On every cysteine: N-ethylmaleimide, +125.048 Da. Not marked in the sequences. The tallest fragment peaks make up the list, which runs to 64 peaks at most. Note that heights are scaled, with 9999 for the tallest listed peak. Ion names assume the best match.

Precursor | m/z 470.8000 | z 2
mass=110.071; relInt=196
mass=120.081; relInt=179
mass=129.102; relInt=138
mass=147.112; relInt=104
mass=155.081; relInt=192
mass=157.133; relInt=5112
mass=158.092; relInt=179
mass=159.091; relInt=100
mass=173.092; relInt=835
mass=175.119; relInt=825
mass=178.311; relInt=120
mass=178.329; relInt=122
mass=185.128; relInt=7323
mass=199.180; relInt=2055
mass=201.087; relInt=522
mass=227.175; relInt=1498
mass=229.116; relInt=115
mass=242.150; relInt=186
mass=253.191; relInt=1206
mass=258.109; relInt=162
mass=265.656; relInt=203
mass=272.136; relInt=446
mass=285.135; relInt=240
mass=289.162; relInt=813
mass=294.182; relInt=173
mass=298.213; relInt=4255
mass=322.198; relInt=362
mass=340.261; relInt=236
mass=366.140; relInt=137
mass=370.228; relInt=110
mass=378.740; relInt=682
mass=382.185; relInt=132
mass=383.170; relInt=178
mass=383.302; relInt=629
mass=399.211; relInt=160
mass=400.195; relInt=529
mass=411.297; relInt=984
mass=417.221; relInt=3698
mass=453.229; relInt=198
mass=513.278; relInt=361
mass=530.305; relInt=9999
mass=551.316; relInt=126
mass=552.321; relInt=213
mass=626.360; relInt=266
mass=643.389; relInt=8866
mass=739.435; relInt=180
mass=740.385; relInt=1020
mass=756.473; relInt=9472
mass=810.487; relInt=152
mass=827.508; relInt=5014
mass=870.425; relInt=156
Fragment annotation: 157.133 is a2 | 158.092 is y1-17 | 175.119 is y1 | 185.128 is b2 | 199.180 is LL-28 internal | 227.175 is LL internal | 242.150 is IQ internal | 265.656 is y4^2 | 272.136 is y2-17 | 289.162 is y2 | 298.213 is b3 | 322.198 is y5^2 | 340.261 is LLI internal | 370.228 is y6-17^2 | 378.740 is y6^2 | 383.302 is a4 | 399.211 is y3-18 | 400.195 is y3-17 | 411.297 is b4 | 417.221 is y3 | 513.278 is y4-17 | 530.305 is y4 | 626.360 is y5-17 | 643.389 is y5 | 756.473 is y6 | 810.487 is y7-17 | 827.508 is y7
Top hit: IALLIQNR
Assignment confidence: confident, 99%
Mods: none
Formula: C42H77N13O11
Share of listed intensity explained: 91%
Cleavages seen: 7 of 7
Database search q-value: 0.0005
Precursor neutral mass: 939.585 Da

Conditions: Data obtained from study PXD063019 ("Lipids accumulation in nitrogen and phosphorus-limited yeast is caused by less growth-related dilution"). Organisms in this study: Yarrowia lipolytica and Rhodotorula toruloides. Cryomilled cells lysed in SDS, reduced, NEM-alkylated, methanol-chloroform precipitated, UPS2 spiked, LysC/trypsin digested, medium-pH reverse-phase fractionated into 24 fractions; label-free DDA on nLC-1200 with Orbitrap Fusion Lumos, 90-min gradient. Digestion: trypsin. Fragmentation technique: HCD.